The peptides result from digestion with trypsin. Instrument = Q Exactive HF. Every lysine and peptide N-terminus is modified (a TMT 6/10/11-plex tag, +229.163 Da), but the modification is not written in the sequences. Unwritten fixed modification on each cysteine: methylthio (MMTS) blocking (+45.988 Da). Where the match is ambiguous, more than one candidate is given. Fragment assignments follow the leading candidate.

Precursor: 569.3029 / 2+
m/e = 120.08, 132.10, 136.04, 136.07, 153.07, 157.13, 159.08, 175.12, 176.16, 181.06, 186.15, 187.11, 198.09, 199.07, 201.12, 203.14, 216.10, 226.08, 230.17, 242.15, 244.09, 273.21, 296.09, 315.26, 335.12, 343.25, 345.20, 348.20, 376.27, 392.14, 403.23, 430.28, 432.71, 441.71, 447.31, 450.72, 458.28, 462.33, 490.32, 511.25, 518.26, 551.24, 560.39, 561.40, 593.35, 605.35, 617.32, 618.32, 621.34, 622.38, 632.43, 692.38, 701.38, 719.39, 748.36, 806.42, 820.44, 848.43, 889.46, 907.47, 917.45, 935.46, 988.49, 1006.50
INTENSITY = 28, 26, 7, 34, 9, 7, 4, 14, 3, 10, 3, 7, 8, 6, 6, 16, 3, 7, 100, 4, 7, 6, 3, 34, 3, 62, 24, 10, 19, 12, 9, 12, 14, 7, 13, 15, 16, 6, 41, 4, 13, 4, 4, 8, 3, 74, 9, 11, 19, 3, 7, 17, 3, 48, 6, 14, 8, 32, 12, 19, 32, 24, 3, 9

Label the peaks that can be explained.
120.08: imm F | 132.10: y1 | 159.08: int(SA) | 203.14: y2 | 216.10: int(NE-CO) | 226.08: int(NE-H2O) | 230.17: cleaved tag | 244.09: int(NE) | 315.26: a1 | 343.25: b1 | 462.33: a2 | 490.32: b2 | 605.35: b3 | 701.38: b4-H2O | 719.39: b4 | 820.44: a5 | 848.43: b5 | 907.47: a6 | 917.45: b6-H2O | 935.46: b6 | 988.49: b7-H2O | 1006.50: b7

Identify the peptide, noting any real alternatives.
IFDNESAI - 0.99

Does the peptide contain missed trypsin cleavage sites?
Count: 0.

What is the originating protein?
Lysophosphatidic acid receptor 6 (Lpar6, Q8BMC0, Mus musculus), residues 337 to 344; it is shared, with other genes numbering 1.

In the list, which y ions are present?
y1 and y2.